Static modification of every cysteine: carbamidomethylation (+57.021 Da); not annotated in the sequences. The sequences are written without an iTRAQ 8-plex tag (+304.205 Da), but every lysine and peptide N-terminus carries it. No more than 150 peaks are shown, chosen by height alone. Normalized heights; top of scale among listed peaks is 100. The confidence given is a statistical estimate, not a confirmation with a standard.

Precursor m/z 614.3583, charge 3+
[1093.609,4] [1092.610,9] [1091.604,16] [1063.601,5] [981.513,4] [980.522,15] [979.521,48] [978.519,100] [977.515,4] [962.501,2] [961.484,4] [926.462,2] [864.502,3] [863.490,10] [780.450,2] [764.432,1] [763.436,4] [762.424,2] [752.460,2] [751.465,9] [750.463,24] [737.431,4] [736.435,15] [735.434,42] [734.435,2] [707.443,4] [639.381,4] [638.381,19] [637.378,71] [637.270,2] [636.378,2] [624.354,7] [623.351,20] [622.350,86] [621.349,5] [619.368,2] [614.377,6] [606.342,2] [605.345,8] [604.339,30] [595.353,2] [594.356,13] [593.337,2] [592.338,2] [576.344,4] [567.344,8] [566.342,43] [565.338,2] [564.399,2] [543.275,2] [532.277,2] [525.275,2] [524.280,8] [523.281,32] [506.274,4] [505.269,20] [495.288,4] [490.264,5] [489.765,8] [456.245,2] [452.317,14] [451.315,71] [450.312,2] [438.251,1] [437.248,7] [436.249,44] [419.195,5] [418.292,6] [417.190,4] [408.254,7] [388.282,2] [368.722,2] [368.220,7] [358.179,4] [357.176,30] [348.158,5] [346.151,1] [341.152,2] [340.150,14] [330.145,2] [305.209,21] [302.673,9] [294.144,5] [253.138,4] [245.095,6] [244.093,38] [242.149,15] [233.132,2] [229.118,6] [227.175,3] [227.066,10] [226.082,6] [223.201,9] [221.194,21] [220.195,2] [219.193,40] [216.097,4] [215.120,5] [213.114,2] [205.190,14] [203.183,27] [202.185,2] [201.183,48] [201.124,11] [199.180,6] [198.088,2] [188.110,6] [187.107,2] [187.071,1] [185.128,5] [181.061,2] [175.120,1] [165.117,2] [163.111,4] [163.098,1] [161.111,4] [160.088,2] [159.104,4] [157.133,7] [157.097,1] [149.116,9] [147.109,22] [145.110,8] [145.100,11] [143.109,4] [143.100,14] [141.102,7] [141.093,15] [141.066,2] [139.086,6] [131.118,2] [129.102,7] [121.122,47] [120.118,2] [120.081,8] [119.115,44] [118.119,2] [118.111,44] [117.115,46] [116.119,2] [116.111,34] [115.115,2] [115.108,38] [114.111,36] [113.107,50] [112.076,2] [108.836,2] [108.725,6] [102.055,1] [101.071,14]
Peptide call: MSVLQDLIADK
Est. probability: 99%
Other possibilities: none in contention
Calculated monoisotopic mass: 1840.0589 Da | Error: -3.2 ppm | Bond coverage: 10 of 10 | Order taken from the database: none
Matched peaks: y_1 = 451.315, y_2 = 566.342, y_3 = 637.378, y_4 = 750.463, b_1 = 436.249, b_2 = 523.281, b_3 = 622.350, b_4 = 735.434, b_5 = 863.490, b_6 = 978.519, b_7 = 1091.604, y_3-H2O = 619.368, b_2-H2O = 505.269, b_3-H2O = 604.339, b_6-NH3 = 961.484, a_1 = 408.254, a_2 = 495.288, a_3 = 594.356, a_4 = 707.443, a_7 = 1063.601, internal-IA-CO = 157.133, internal-IA = 185.128, internal-AD = 187.071, internal-SV = 187.107, internal-LI-CO = 199.180, internal-DL-CO = 201.124, internal-QD-CO = 216.097, internal-LI = 227.175, internal-DL = 229.118, internal-LQ = 242.149, internal-QD = 244.093, internal-LQD = 357.176, internal-VLQD = 456.245, immonium Q = 101.071, cleaved tag = 305.209, reporter ion = 113.107, reporter ion = 114.111, reporter ion = 115.108, reporter ion = 115.115, reporter ion = 116.111, reporter ion = 116.119, reporter ion = 117.115, reporter ion = 118.111, reporter ion = 118.119, reporter ion = 119.115, reporter ion = 120.118, reporter ion = 121.122, internal-QD 13C = 245.095, internal-LQD 13C = 358.179, y_1 13C = 452.317, b_2-H2O 13C = 506.274, y_2 13C = 567.344, a_3 13C = 595.353, b_3-H2O 13C = 605.345, b_3 13C = 623.351, b_3 13C2 = 624.354, y_3 13C = 638.381, y_3 13C2 = 639.381, b_4 13C = 736.435, y_4 13C = 751.465, b_6 13C = 979.521, b_6 13C2 = 980.522, b_7 13C = 1092.610, b_7 13C2 = 1093.609

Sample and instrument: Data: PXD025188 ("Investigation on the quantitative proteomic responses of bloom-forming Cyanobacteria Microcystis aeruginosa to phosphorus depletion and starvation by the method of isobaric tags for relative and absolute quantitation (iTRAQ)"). Material from Microcystis aeruginosa was analysed. Experimental condition: strain: FACHB-905; material: cells; medium: BG-11 with varied phosphorus; time: 7 days; mixed conditions: phosphorus 5.4 mg/L (2 replicates), 0.054 mg/L (3 replicates), 0 mg/L (3 replicates); fraction: SCX fraction 5. Protease used: trypsin. These are HCD spectra acquired on Q Exactive HF.